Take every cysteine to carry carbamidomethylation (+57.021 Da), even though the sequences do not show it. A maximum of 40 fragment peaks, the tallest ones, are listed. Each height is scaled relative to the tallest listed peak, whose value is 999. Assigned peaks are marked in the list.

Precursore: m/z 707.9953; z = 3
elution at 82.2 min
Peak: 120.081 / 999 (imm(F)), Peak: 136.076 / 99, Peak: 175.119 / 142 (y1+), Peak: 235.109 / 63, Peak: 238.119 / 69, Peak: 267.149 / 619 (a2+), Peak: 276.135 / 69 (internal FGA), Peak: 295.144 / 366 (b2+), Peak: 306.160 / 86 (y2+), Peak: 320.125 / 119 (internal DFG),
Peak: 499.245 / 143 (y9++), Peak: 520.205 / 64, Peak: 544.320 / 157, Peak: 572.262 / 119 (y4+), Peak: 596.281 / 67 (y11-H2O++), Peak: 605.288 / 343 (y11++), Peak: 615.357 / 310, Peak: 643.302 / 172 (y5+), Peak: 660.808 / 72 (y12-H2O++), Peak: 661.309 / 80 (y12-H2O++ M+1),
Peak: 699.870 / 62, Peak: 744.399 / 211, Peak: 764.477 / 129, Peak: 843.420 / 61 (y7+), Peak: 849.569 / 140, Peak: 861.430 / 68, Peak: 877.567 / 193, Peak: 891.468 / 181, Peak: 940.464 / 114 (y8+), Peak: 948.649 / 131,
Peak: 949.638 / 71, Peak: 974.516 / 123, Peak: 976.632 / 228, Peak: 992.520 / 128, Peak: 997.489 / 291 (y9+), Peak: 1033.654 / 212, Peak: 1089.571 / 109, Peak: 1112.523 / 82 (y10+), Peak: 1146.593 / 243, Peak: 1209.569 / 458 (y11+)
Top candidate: FFVDFGAEPDGPSLAHEMR, almost certain
Mods: none
Monoisotopic mass: 2120.9626 Da
Bond coverage: 10 of 18
Species: Solanum lycopersicum
Probably mixed in: LLLRPGNLVGPTFEAGAQLR [z=3] - y5+ 544.320, y6+ 615.357, y7+ 744.399, b7+ 764.477, b8+ 877.567, y8+ 891.468, b9+ 976.632, y9+ 992.520, b10+ 1033.654, y10+ 1089.571, y11+ 1146.593

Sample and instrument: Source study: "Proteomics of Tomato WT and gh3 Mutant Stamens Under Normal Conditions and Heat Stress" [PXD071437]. This sample is of Solanum lycopersicum origin. Sample conditions: strain: Micro-Tom; material: stamens from 10 mm floral buds. The proteins were cleaved with trypsin. Instrument | Q Exactive.